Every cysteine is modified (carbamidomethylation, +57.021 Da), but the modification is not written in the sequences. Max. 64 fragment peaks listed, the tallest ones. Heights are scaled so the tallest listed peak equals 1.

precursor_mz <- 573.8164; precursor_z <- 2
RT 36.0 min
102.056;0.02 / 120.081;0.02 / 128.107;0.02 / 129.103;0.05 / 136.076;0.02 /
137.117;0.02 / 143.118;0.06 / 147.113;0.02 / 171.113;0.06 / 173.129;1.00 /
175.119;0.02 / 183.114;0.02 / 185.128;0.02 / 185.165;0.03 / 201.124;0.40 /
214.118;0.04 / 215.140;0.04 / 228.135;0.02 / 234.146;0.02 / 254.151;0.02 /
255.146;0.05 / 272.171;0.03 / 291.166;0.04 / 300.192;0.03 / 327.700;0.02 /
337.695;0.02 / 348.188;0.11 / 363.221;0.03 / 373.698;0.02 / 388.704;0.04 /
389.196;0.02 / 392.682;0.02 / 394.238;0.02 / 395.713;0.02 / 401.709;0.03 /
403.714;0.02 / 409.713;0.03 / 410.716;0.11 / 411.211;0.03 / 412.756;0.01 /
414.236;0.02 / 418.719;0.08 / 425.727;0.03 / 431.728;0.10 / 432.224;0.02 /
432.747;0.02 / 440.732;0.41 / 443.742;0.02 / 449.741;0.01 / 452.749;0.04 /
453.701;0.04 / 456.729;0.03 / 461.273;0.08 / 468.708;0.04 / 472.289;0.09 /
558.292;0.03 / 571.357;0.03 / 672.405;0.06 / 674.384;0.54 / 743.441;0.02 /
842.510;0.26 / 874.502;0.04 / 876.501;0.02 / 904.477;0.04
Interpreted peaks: 147.113 (y1 +K), 234.146 (y2 +S), 348.188 (y3 +N), 461.273 (y4 +L), 201.124 (b2 +IS), 558.292 (b5 +M(+15.99)IP), 129.103 (y1-H2O), 183.114 (b2-H2O), 173.129 (a2)
Peptide candidates:
- ISM(+15.99)IPQLNSK (0.95)
Modifications: oxidation on M3
Calculated mass: 1145.6114 Da
Error: +5.9 ppm
Precursor neutral mass: 1145.618 Da
Order taken from the database: I1-S2, M3-P5

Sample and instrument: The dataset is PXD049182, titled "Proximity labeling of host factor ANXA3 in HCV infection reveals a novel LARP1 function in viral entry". Sample details: organism: Homo sapiens; hepatitis C virus; strain: Huh7.5; material: cell lysate streptavidin pull-down; extract: biotinylated proteins, streptavidin enrichment, in-gel trypsin digest. Proteolysis was carried out with trypsin. Data were collected with HCD fragmentation on Q Exactive.